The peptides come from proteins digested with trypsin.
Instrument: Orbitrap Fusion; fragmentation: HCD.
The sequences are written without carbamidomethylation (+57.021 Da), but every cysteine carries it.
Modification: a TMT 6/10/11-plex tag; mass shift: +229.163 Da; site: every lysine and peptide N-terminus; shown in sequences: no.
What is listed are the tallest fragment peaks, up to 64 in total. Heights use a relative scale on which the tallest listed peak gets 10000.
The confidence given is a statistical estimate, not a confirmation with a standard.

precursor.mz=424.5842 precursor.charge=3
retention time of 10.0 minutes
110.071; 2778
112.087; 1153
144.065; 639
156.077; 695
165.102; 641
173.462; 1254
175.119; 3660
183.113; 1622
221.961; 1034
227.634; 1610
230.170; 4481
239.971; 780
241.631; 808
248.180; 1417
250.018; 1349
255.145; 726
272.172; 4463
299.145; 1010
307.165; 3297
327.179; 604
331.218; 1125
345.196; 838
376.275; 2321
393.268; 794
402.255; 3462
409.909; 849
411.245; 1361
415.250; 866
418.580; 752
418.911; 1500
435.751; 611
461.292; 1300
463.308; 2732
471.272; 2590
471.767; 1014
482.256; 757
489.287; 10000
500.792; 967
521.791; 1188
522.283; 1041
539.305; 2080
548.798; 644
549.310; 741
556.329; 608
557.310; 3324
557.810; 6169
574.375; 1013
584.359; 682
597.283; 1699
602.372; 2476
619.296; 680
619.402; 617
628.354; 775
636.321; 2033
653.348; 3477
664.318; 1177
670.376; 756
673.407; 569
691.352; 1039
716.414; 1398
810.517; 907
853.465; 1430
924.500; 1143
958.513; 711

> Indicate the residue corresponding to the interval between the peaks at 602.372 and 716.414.
A residue mass of 114.043, that of asparagine (N), matches the observed gap of 114.042.

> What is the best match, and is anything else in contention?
{"TASLNQRPR": "very strong, 99%"}

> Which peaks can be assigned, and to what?
y1 at 175.12, y2 at 272.17, y4 at 556.33, y5 at 670.38, y7++ at 435.75, y8++ at 471.27, b1 at 331.22, b2 at 402.26, b3 at 489.29, b4 at 602.37, b5 at 716.41, b7++ at 500.79, y2-NH3 at 255.15, y3-NH3 at 411.25, y4-NH3 at 539.31, y5-NH3 at 653.35, y5-NH3++ at 327.18, y7-NH3 at 853.47, y8-NH3 at 924.50, b4-H2O at 584.36, a3 at 461.29, a4 at 574.38, precursor-H2O+++ at 418.58, precursor-NH3+++ at 418.91, imm. R-NH3 at 112.09, cleaved tag at 230.17

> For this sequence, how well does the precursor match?
Compared with the calculated m/z (424.5842), the error amounts to -0.1 ppm.

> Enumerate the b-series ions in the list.
b1, b2, b3, b4, b5 and b7.

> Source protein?
Abl interactor 1 (ABI1, Q8IZP0), residues 229 to 237.